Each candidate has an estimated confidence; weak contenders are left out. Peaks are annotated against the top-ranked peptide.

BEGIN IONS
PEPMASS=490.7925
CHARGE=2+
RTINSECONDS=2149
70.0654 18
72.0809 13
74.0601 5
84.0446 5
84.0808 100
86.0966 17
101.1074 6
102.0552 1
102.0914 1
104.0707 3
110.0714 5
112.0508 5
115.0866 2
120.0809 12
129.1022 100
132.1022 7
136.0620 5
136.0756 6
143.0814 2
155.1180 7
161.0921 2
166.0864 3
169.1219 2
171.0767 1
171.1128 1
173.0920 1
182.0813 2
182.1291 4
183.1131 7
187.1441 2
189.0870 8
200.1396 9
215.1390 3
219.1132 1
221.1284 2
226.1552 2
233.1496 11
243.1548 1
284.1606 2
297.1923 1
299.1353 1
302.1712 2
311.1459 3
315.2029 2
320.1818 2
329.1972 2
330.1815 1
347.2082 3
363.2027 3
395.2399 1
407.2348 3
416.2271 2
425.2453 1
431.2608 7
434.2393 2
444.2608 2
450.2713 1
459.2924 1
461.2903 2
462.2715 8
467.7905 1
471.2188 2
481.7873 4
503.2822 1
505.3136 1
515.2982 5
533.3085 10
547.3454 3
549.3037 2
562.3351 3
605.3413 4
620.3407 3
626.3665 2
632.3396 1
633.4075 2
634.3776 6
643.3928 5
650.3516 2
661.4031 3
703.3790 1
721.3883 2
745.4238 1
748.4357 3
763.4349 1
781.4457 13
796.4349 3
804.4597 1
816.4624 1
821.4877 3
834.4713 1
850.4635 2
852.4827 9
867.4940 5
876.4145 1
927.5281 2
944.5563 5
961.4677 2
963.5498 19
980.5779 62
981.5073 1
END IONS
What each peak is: [(132.1022, "y(1)+"), (233.1496, "y(2)+"), (320.1818, "y(3)+"), (547.3454, "y(5)+"), (634.3776, "y(6)+"), (781.4457, "y(7)+"), (852.4827, "y(8)+"), (200.1396, "b(2)+"), (347.2082, "b(3)+"), (434.2393, "b(4)+"), (533.3085, "b(5)+"), (661.4031, "b(6)+"), (748.4357, "b(7)+"), (425.2453, "b(8)++"), (215.1390, "y(2)-H2O+"), (302.1712, "y(3)-H2O+"), (763.4349, "y(7)-H2O+"), (834.4713, "y(8)-H2O+"), (182.1291, "b(2)-H2O+"), (183.1131, "b(2)-NH3+"), (329.1972, "b(3)-H2O+"), (330.1815, "b(3)-NH3+"), (416.2271, "b(4)-H2O+"), (515.2982, "b(5)-H2O+"), (643.3928, "b(6)-H2O+"), (101.1074, "a(1)+"), (505.3136, "a(5)+"), (633.4075, "a(6)+"), (481.7873, "p-H2O++"), (980.5779, "p+"), (297.1923, "internal SVK-H2O"), (315.2029, "internal SVK"), (462.2715, "internal FSVK"), (72.0809, "imm V"), (74.0601, "imm T"), (84.0808, "imm K-NH3"), (86.0966, "imm L/I"), (120.0809, "imm F")]
Suggested sequence: KAFSVKSTL, favoured; KAFSKVSTL, outside chance
More than one peptide fits the precursor and some of the fragments.

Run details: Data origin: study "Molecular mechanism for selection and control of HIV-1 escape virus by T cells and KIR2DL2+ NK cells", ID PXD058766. The study covers Homo sapiens and Human immunodeficiency virus 1. Experimental condition: strain: CD4.221-C*12:02; material: B lymphoblastoid cells; treatment: HIV-1 NL4-3 PolV472A infection; genotype: virus Pol V472A mutant; time: 3 days post infection; extract: HLA class I peptides (W6/32 immunoprecipitation); fraction: even fraction pool. Enzyme field: none; sample not digested. Spectra were acquired on Q Exactive HF.